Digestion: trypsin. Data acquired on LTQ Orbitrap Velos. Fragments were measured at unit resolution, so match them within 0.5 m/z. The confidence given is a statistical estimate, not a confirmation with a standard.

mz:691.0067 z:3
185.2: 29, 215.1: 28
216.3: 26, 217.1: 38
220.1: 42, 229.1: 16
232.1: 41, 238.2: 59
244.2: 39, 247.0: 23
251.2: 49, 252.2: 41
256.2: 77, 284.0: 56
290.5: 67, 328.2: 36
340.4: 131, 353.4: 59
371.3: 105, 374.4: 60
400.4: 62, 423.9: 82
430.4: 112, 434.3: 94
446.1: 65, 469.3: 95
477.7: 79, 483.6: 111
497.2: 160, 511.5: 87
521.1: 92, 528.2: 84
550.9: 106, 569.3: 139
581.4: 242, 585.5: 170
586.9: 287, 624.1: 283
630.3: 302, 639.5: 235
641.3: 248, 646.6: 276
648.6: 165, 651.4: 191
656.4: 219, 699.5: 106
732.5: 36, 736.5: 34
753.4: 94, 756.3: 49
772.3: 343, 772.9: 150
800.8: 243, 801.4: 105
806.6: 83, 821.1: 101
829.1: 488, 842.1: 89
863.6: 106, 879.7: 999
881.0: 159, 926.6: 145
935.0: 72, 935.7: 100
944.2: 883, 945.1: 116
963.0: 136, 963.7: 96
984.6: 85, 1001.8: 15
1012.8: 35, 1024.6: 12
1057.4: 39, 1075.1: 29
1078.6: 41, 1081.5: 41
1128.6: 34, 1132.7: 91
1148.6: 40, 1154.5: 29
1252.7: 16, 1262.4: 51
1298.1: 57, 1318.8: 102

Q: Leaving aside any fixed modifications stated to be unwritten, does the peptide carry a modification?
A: No, nothing to report.

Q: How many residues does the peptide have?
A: Its length is 23 residues.

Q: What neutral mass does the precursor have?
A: 2069.998 Da, the result of (m/z minus 1.00728) times 3.

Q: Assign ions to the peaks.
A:
- y4++, 238.2
- y7, 646.6
- y12, 1132.7
- y17++, 772.3
- y18++, 800.8
- y19++, 829.1
- y20++, 879.7
- y20+++, 586.9
- y21++, 944.2
- b2, 185.2
- b22++, 963.0
- y21-H2O++, 935.0

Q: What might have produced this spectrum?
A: AIETGGPAGGKGGDQEGGGKAEK
Match probability: 98%

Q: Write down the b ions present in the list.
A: b2 and b22.

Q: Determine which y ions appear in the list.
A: y4, y7, y12, y17, y18, y19, y20 and y21.

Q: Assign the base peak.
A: Peak at m/z 879.7, assigned y20++: the last 20 residues (TGGPAGGKGGDQEGGGKAEK), charge 2+.

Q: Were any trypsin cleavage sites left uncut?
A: Cleavage was missed after K11 and K20, for a total of 2.